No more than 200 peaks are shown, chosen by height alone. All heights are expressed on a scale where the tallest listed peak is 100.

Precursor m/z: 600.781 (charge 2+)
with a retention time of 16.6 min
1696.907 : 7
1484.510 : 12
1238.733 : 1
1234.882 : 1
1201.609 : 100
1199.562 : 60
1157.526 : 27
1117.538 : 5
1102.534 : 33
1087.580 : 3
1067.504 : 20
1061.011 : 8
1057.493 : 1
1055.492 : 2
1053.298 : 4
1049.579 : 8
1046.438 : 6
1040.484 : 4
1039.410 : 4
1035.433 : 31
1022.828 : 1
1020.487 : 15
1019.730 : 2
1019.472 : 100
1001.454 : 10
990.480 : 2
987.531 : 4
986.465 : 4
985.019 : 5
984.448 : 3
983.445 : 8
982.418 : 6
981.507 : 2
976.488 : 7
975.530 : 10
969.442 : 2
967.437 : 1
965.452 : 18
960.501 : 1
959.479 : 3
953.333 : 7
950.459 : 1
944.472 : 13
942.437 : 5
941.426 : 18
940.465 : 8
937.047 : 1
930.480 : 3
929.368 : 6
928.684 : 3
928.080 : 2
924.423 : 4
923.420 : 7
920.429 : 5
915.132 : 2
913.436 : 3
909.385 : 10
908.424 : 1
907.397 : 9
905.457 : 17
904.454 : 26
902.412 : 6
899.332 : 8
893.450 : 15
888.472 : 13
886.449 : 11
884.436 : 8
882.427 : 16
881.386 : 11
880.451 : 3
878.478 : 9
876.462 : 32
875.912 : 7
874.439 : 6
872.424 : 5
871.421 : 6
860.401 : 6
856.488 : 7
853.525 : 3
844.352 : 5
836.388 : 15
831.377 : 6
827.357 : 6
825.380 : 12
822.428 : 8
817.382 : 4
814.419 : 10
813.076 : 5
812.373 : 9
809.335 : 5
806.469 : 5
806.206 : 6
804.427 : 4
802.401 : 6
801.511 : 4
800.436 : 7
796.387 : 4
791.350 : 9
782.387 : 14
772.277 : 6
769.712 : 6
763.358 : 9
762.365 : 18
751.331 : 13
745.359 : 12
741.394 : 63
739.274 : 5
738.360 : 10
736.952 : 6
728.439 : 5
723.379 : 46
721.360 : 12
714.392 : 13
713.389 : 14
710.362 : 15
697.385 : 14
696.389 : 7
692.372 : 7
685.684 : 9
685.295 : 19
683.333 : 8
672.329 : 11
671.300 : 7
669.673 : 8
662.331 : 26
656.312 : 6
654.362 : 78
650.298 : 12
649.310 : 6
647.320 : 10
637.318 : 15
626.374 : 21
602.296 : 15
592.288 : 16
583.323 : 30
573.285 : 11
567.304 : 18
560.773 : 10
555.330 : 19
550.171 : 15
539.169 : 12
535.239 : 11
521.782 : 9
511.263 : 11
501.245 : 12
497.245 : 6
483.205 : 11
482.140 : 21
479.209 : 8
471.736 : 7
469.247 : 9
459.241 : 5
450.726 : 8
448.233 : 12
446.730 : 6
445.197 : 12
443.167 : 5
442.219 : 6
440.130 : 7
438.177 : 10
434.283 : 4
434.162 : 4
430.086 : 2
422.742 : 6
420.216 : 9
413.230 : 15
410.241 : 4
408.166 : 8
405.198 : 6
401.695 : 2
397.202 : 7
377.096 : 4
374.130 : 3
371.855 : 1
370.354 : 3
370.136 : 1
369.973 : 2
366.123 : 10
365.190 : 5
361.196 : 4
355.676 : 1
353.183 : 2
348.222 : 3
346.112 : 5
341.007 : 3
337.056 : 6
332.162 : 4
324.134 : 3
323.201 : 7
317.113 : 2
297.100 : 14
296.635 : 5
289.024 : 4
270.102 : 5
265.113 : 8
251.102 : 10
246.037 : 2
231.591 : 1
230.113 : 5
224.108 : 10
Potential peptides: {"RQQGLASYDY": "99%"}
PTMs: none | Theoretical neutral mass: 1199.5571 Da | Share of listed intensity explained: 27% | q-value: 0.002 | Protein: Plectin (PLEC, Q15149) | Residues: 3770-3779 | Organism: Homo sapiens | Neutral mass: 1199.547 Da | Residues the ladder does not order: R1-Q3, G4-L5
Assigned peaks:
297.100	y2+
413.230	b3+
583.323	b5+
654.362	b6+
741.394	b7+
904.454	b8+
1019.472	b9+
723.379	b7-H2O+
886.449	b8-H2O+
1001.454	b9-H2O+
501.245	b9-H2O++
555.330	a5+
626.374	a6+
713.389	a7+
876.462	a8+
366.123	SYD internal
714.392	a7+ iso1
905.457	b8+ iso1
1020.487	b9+ iso1

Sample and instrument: This one is from Homo sapiens. Experimental condition: material: pleural effusion cells; clinical group: epithelioid malignant pleural mesothelioma; extract: HLA class I peptides (W6/32 immunoprecipitation). Enzyme: none (no digestion step). Spectrometer: Bruker Daltonics timsTOF series.